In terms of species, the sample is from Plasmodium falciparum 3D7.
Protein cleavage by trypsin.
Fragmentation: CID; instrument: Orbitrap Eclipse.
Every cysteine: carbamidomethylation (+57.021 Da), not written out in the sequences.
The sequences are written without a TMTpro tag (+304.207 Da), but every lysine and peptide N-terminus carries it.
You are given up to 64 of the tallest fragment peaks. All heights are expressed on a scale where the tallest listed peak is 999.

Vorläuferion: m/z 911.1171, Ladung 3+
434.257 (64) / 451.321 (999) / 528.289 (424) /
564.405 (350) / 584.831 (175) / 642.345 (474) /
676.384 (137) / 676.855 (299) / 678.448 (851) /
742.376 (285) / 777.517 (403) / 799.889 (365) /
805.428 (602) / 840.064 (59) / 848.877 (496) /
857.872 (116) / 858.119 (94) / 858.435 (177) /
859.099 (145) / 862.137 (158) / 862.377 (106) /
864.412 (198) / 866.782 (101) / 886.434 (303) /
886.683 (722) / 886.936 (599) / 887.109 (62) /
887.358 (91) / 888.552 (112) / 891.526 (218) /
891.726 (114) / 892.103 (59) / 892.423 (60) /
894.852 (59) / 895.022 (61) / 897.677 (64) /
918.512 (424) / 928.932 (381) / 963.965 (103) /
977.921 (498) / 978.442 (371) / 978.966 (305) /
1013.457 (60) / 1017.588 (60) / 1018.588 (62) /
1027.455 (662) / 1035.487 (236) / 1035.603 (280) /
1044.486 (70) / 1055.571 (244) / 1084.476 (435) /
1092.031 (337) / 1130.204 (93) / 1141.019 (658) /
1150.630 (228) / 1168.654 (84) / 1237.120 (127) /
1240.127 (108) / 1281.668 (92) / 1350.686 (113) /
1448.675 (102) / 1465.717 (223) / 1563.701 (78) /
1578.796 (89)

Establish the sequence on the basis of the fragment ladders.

Converting the precursor at m/z 911.1171 (3+) to neutral mass gives 2730.329 Da.

y ladder from the C-terminus, baseline water + proton = 19.018:
y1 451.321: +432.303 = K(+304.21)
y2 564.405: +113.084 = L/I
y3 678.448: +114.043 = N
y4 777.517: +99.069 = V
y6 1035.603: +258.086 = possibly E + E
y7 1150.630: +115.027 = D
y8 1281.668: +131.038 = M
y9 1448.675: +167.007 = S(+79.97)
y10 1563.701: +115.026 = D
Whole peptide (MH+) minus the last y ion: 1167.64 = residues left unassigned

b series, N-terminal end first, starting from the mass of a proton (1.007):
b1 434.257: +433.250 = E with the terminal +304.21
b3 676.384: +242.127 = possibly E + L/I (order not shown)
b4 805.428: +129.044 = E
b5 918.512: +113.084 = L/I
b6 1055.571: +137.059 = H
b7 1168.654: +113.083 = L/I

These singly charged ions give only part of the sequence: E<242.127>ELHLDS[+79.9663]MD<258.086>VNLK. Read L as L or I.

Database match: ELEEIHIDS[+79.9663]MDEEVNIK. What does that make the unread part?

Gap 242.127 -> LE (242.127)
Gap 258.086 -> EE (258.085)
Total: 2730.332 Da calculated, 2730.329 Da from the precursor.

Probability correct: 99%
Fragment assignments:
ion	m/z
y(1)	451.321
y(3)	678.448
b(14)++	1027.455
b(16)++	1141.019
b(4)	805.428
b(13)++	977.921
b(11)++	848.877
b(8)++	642.345
b(15)++	1084.476
b(5)	918.512
b(6)++	528.289
y(4)	777.517
b(13)-H3PO4++	928.932
b(11)-H3PO4++	799.889
y(2)	564.405
b(16)-H3PO4++	1092.031
b(9)-H3PO4++	676.855
b(10)-H3PO4++	742.376
y(6)	1035.603
b(6)	1055.571
b(15)-H3PO4++	1035.487
y(7)	1150.630
y(10)-H3PO4	1465.717
b(12)-H3PO4++	864.412
y(12)-H3PO4++	858.435
b(7)++	584.831
b(3)	676.384
y(9)-H3PO4	1350.686
y(5)-H2O	888.552
y(13)++	963.965
y(9)	1448.675
y(8)	1281.668
y(11)-H3PO4	1578.796
b(7)	1168.654
y(10)	1563.701
b(1)	434.257
y(6)-H2O iso1	1018.588
y(6)-H2O	1017.588